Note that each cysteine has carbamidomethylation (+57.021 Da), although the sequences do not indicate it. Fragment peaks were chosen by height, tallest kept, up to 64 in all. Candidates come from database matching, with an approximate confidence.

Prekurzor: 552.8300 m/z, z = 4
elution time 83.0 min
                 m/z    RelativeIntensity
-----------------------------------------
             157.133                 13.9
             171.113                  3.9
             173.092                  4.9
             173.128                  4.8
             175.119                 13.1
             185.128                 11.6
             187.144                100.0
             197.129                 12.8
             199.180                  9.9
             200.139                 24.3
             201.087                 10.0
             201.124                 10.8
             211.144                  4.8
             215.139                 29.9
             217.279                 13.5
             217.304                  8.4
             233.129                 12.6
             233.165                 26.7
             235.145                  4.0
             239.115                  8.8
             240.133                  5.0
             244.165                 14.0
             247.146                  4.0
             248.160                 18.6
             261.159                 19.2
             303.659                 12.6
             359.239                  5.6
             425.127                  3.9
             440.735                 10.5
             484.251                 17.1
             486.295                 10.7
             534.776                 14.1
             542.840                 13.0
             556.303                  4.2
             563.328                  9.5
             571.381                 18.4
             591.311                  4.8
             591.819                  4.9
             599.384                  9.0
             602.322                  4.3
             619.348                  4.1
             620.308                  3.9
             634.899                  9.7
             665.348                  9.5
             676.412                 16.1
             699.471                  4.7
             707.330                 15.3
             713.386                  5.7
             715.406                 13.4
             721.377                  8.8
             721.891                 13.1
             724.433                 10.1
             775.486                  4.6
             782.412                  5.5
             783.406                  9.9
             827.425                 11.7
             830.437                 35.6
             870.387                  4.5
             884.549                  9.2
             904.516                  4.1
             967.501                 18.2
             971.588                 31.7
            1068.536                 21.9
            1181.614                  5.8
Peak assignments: 200.139: a2 | 248.160: y2 | 486.295: y9²⁺ | 542.840: y10²⁺ | 556.303: b5 | 571.381: y5 | 599.384: y11²⁺ | 634.899: y12²⁺ | 699.471: y6 | 827.425: b8 | 884.549: y8 | 971.588: y9
What it could be:
- NLEKAAAELALISGQKPLITK (0.99)
Modifications: none
Elemental formula: C99H174N26O30
Calculated monoisotopic mass: 2207.2889 Da
Intensity explained: 20%
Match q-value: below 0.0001
Neutral mass: 2207.291 Da
Residues whose order the peaks leave open: N1-A5, A6-E8, G14-Q15, P17-I19, T20-K21

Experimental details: The biological material was derived from Streptococcus mutans serotype C. Streptococcus mutans wild type and deletion mutants of sortase A and the 4'-phosphopantetheinyl transferase Sfp were compared. These runs are the proteomes of cytoplasmic membrane preparations from each strain. The design tests how the gene deletions change the membrane proteome. The sample: material: cytoplasmic membrane; medium: Terleckyj defined medium; genotype: wild type. The protease here was trypsin. These spectra were measured on Q Exactive HF.